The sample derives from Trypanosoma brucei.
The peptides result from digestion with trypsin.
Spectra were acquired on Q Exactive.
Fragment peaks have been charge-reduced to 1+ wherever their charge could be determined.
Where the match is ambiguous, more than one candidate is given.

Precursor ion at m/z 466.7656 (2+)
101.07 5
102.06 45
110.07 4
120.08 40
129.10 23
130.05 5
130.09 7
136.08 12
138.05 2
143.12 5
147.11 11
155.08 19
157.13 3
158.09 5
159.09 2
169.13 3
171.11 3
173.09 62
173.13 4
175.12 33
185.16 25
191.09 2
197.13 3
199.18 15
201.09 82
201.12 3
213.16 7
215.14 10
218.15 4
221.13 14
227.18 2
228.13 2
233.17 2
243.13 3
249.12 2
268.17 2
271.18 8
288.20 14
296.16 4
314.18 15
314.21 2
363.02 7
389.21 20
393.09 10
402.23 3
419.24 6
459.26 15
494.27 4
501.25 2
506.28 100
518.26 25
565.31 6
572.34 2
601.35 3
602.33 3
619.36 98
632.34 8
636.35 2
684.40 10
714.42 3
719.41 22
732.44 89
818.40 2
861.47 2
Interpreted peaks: 506.28 y4, 619.36 y5, 732.44 y6, 201.09 b2, 173.09 a2, 102.06 Imm-E, 175.12 y1, 199.18 int LL-CO, 314.18 b3, 288.20 y2, 215.14 int EL-CO, 271.18 y2-NH3, 419.24 y3, 158.09 y1-NH3, 173.13 int LS-CO, 296.16 b3-H2O, 243.13 int EL, 602.33 y5-NH3, 201.12 int LS, 601.35 y5-H2O, 227.18 int LL, 314.21 int LLS
Sequences that fit:
1. AELLSMLR (99%)
Modifications: none; Molecular formula: C40H73N11O12S; Mass error: +0.6 ppm; Intensity explained: 63%; Cleavages seen: 6 of 7; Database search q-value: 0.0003; Species: Trypanosoma brucei; Precursor neutral mass: 931.517 Da; Order not shown by the fragments: A1-E2